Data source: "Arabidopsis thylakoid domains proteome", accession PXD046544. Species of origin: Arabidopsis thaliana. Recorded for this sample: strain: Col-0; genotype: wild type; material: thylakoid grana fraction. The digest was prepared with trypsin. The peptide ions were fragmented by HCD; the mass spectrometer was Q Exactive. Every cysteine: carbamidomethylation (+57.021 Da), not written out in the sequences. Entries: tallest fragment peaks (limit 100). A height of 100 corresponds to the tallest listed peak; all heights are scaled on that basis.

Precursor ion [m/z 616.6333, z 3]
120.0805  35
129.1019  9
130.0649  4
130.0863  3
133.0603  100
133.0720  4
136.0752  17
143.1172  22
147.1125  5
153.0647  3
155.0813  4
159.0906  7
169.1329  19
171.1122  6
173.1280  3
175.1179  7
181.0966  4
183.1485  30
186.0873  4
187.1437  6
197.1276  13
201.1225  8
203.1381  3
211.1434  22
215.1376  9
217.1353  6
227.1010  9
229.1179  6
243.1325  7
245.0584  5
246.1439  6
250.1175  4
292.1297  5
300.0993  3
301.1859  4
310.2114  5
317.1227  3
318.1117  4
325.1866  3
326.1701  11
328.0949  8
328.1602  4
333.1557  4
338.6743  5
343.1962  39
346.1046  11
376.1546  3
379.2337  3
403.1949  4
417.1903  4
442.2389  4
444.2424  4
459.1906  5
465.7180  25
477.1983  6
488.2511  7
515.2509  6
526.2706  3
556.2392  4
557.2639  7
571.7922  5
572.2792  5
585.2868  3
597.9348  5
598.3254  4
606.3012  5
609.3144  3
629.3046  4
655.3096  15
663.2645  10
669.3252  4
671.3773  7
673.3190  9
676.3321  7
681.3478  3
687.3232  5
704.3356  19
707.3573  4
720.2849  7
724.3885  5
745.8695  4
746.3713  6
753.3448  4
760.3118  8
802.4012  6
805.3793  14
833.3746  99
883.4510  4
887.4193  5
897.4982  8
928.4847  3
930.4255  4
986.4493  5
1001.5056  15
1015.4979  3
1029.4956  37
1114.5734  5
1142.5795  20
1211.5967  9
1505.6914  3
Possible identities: {"GIDRDFEPVLS[Formyl]M[Oxidation]TPLN": "85%"}
Elemental formula: C80H126N20O28S | Protein: Photosystem II CP43 reaction center protein (psbC, P56778) | Taxon: Arabidopsis thaliana | Stretches of unproven order: G1-I2, D3-R4
Ion assignments:
133.06: y1 +N
246.14: y2 +L
343.20: y3 +P
444.24: y4 +T
1015.50: y9
171.11: b2 +GI
442.24: b4 +DR
557.26: b5 +D
704.34: b6 +F
833.37: b7 +E
417.19: b7^2+
930.43: b8 +P
465.72: b8^2+
1029.50: b9 +V
515.25: b9^2+
1142.58: b10 +L
571.79: b10^2+
629.30: b11^2+ +S[Formyl]
1505.69: b13 +M[Oxidation]T
753.34: b13^2+
229.12: y2-NH3
325.19: y3-H2O
326.17: y3-NH3
887.42: y15-NH3^2+
143.12: a2
805.38: a7
1001.51: a9
169.13: internal-PV-CO
183.15: internal-PL-CO
197.13: internal-PV
211.14: internal-PL
227.10: internal-EP
310.21: internal-PVL
376.15: internal-LS[Formyl]M[Oxidation]
477.20: internal-LS[Formyl]M[Oxidation]T
673.32: internal-PVLS[Formyl]M[Oxidation]T
120.08: imm. F